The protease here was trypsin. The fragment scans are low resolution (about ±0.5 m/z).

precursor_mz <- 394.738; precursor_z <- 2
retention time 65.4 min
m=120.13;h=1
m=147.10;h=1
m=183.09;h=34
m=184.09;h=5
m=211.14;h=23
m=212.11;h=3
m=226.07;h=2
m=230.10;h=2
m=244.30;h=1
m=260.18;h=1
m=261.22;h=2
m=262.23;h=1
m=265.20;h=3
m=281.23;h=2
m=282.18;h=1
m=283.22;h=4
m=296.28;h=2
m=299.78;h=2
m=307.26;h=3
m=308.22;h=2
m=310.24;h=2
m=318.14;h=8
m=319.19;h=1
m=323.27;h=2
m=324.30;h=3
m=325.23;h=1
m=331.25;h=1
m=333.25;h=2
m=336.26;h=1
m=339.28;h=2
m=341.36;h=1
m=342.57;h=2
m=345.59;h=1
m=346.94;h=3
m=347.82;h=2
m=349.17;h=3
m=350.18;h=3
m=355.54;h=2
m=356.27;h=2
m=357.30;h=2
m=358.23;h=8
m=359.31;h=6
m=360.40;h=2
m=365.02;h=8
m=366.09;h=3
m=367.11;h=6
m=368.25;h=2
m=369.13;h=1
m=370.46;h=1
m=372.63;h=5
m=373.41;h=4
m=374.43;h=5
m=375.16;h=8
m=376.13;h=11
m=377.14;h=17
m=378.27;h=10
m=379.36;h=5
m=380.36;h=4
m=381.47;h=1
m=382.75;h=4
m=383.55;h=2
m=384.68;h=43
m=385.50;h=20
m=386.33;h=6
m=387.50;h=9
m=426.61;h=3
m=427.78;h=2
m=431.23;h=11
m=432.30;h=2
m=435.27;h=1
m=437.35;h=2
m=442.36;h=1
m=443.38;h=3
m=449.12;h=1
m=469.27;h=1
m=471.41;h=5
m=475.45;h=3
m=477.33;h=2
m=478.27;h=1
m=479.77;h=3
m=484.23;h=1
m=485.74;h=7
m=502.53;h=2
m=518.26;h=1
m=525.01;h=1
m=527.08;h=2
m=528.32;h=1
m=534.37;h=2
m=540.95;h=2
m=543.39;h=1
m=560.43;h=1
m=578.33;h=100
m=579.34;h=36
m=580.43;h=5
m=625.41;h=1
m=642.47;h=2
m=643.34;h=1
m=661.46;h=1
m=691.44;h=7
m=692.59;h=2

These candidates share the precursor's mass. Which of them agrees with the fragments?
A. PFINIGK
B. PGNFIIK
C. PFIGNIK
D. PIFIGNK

Answer: D
The b and y ions that match come to 5 for A, 6 for B, 7 for C and 11 for D.

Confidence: 0.99
Peaks accounted for:
a2 183.09
b2 211.14
y3 318.14
b3 358.23
y4 431.23
y4 13C 432.30
b4 471.41
y5 578.33
y5 13C 579.34
b6 642.47
y6 691.44
y6 13C 692.59